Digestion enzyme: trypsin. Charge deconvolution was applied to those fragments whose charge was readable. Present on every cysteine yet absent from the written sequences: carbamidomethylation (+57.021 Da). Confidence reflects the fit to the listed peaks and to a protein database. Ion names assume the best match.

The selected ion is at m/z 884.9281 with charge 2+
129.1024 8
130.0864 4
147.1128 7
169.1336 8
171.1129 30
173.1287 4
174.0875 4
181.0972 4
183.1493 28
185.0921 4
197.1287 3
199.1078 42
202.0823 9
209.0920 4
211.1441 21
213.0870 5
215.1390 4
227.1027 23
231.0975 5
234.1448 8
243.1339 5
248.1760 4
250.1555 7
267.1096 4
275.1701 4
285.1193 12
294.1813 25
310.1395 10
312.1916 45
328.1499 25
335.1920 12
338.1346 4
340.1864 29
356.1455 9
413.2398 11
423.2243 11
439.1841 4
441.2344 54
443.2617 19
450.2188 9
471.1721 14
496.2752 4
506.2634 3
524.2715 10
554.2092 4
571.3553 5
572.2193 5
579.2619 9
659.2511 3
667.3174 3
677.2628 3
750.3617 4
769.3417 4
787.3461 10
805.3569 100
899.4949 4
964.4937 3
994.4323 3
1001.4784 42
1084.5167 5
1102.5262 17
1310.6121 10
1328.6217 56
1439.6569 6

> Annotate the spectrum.
147.1128 = y1 +K | 234.1448 = y2 +S | 335.1920 = y3 +T | 450.2188 = y4 +D | 579.2619 = y5 +E | 805.3569 = y7 +PE | 1001.4784 = y9 +PV | 1102.5262 = y10 +T | 1328.6217 = y12 +PE | 199.1078 = b2 +TP | 312.1916 = b3 +I | 441.2344 = b4 +E | 964.4937 = b9 | 129.1024 = y1-H2O | 130.0864 = y1-NH3 | 787.3461 = y7-H2O | 1084.5167 = y10-H2O | 1310.6121 = y12-H2O | 1439.6569 = y13-H2O | 181.0972 = b2-H2O | 294.1813 = b3-H2O | 423.2243 = b4-H2O | 750.3617 = b7-H2O | 171.1129 = a2 | 413.2398 = a4 | 169.1336 = int PV-CO | 183.1493 = int PI-CO | 197.1287 = int PV | 209.0920 = int EP-H2O | 211.1441 = int PI | 213.0870 = int ET-H2O | 215.1390 = int IE-CO | 227.1027 = int EP | 231.0975 = int ET | 243.1339 = int IE | 310.1395 = int PET-H2O | 328.1499 = int PET | 338.1346 = int EPE-H2O | 340.1864 = int PIE | 356.1455 = int EPE | 471.1721 = int PEED | 524.2715 = int PETPV | 572.2193 = int PEEDT | 659.2511 = int PEEDTS

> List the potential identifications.
TPIEPETPVPEEDTSK, probability 0.99

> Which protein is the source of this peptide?
A-kinase anchor protein 200 (LOC118265337, A0A9R0CZ00, Spodoptera frugiperda), residues 382 to 397; the same sequence is also encoded elsewhere (other genes: 1).

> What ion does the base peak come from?
That peak, m/z 805.3569, is y7: the last 7 residues (PEEDTSK), charge 1+.

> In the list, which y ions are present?
y1, y2, y3, y4, y5, y7, y9, y10 and y12.

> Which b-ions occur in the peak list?
b2, b3, b4 and b9.